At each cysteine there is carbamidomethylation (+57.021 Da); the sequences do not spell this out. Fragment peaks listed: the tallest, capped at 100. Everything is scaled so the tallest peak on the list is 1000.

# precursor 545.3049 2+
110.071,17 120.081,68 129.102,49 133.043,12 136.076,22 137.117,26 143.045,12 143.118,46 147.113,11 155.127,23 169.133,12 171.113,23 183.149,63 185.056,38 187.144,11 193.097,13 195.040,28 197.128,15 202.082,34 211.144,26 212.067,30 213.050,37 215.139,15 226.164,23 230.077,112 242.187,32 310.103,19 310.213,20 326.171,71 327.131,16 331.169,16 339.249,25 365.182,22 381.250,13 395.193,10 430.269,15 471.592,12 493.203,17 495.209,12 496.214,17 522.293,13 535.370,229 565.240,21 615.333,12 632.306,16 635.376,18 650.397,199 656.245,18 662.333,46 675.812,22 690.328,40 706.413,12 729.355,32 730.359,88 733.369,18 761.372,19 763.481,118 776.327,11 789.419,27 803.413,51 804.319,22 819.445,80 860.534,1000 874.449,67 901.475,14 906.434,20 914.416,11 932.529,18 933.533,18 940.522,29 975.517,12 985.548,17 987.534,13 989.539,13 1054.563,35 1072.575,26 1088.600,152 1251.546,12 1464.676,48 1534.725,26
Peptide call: DNPLDPVLAK(+8) - confident
Chemical formula: C42[13C]6H80N10[15N]2O16; Calculated mass: 1088.5957 Da; Precursor error: -0.4 ppm; Explained intensity: 58%; Bond coverage: 7 of 9; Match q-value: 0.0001; Stretches of unproven order: D1-N2, P6-V7
Interpreted peaks: 137.117 = y1-H2O; 155.127 = y1; 169.133 = internal-PV-CO; 183.149 = internal-PL-CO; 197.128 = internal-PV; 202.082 = a2; 211.144 = internal-PL; 212.067 = b2-H2O; 213.050 = b2-NH3; 226.164 = y2; 230.077 = b2; 310.103 = b3-NH3; 310.213 = internal-PVL; 326.171 = internal-PLD; 327.131 = b3; 339.249 = y3; 381.250 = internal-PVLA; 522.293 = internal-PLDPV; 535.370 = y5; 635.376 = internal-PLDPVL; 650.397 = y6; 763.481 = y7; 860.534 = y8

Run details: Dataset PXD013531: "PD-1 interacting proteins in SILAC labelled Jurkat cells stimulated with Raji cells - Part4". In terms of species, the sample is from Homo sapiens. Sample details: strain: Jurkat T cells with heavy-labelled Raji B cells; material: PD-1-OST affinity-purified complexes from cell lysate; extract: Strep-Tactin affinity purification. Proteolysis: trypsin. The mass spectrometer used for acquisition was Orbitrap Fusion Lumos. The software merged each recognised isotope cluster into one peak at charge 1.